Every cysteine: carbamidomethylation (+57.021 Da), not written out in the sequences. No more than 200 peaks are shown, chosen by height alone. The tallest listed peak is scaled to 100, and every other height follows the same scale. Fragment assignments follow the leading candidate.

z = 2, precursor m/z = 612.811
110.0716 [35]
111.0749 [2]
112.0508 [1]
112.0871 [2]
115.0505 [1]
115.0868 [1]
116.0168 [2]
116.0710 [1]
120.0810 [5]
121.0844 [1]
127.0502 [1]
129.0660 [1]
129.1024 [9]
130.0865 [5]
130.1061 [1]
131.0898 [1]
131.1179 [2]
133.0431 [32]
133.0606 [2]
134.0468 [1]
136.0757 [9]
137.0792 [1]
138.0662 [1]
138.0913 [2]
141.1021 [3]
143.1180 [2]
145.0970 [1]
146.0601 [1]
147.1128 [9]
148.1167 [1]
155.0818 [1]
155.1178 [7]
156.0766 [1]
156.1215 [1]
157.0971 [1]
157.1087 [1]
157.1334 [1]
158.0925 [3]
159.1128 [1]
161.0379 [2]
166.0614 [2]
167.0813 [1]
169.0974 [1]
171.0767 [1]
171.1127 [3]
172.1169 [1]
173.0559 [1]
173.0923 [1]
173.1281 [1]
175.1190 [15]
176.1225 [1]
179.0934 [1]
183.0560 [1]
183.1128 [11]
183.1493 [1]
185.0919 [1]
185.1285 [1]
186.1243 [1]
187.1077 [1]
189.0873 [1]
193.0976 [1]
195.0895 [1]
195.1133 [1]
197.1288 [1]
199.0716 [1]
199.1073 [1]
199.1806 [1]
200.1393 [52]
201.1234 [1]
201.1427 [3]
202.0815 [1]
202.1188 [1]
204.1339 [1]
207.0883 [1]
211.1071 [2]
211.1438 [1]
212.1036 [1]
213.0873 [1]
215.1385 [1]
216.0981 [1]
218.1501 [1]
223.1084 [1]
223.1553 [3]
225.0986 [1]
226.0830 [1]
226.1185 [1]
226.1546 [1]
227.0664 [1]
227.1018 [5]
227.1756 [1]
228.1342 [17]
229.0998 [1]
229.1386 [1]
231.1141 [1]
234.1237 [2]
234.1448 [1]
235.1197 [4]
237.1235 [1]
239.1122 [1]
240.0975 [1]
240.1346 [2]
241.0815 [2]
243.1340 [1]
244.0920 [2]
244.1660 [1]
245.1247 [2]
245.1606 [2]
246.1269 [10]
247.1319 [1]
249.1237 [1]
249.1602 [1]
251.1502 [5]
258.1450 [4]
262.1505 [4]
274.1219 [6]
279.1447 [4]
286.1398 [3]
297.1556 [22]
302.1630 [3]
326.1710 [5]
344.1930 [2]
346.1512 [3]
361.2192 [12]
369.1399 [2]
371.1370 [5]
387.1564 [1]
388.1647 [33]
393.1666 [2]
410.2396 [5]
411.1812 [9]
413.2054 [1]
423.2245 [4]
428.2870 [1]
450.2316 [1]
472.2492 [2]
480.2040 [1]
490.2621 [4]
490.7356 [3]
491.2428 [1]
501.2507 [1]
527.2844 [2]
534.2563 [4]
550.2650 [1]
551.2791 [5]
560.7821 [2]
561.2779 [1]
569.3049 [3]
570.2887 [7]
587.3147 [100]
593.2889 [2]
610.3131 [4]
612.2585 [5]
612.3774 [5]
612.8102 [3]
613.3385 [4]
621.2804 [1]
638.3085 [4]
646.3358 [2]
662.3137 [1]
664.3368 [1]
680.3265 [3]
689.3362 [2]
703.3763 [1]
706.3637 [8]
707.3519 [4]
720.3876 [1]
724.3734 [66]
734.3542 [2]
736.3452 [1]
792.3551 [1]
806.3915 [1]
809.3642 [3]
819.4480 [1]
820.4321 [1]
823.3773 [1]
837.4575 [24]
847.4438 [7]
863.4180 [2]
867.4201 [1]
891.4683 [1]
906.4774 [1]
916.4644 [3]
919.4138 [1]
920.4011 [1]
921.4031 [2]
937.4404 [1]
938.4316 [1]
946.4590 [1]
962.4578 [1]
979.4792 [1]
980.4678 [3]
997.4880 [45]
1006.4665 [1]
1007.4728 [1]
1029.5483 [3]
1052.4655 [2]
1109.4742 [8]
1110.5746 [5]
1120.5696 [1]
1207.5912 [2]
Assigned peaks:
mz,ion
587.3147,y5+
724.3734,y6+
200.1393,a2+
997.4880,y8+
110.0716,Imm-H
388.1647,b3+
133.0431,Imm-C(cam)
837.4575,y7+
228.1342,b2+
175.1190,y1+
361.2192,y3+
246.1269,internal-LC-CO
411.1812,internal-CIH
706.3637,y6-H2O+
570.2887,y5-NH3+
274.1219,internal-LC
251.1502,internal-IH
227.1018,internal-PE
371.1370,b3-NH3+
326.1710,internal-PEV
1110.5746,y9+
262.1505,y2+
490.2621,y4+
638.3085,b5+
707.3519,y6-NH3+
235.1197,internal-HP
610.3131,a5+
980.4678,y8-NH3+
201.1427,a2+ M+1
223.1553,internal-IH-CO
158.0925,y1-NH3+
569.3049,y5-H2O+
490.7356,y8-NH3++
612.8102,parent++
245.1247,y2-NH3+
211.1071,b2-NH3+
344.1930,y3-NH3+
112.0871,Imm-R-NH3
111.0749,Imm-H M+1
472.2492,y4-H2O+
413.2054,internal-PEVS
199.1073,internal-PE-CO
501.2507,b4+
159.1128,internal-VS-CO
621.2804,b5-NH3+
229.1386,b2+ M+1
979.4792,y8-H2O+
157.1087,y1-H2O+
134.0468,Imm-C(cam) M+1
187.1077,internal-VS
169.0974,internal-VS-H2O
820.4321,y7-NH3+
176.1225,y1+ M+1
247.1319,internal-LC-CO M+1
819.4480,y7-H2O+
Best candidate: NLCIHPEVSR
Conf.: 99%
PTMs: only the fixed ones
Elemental formula: C51H85N17O16S
Intensity explained: 66%
Bond coverage: 9 of 9
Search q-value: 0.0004
Measured neutral mass: 1223.607 Da
Order taken from the database: none

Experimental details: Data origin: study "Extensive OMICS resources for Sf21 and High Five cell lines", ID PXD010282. Organisms in this study: Spodoptera frugiperda and Trichoplusia ni. Sample conditions: strain: Sf21; material: cells; extract: tryptic peptides, high pH reversed-phase prefractionated; method: MaxQuant Andromeda peak list, HCD FTMS. Digested with trypsin. Multiply charged fragments may be listed at their singly charged m/z, since the data were charge-deconvoluted.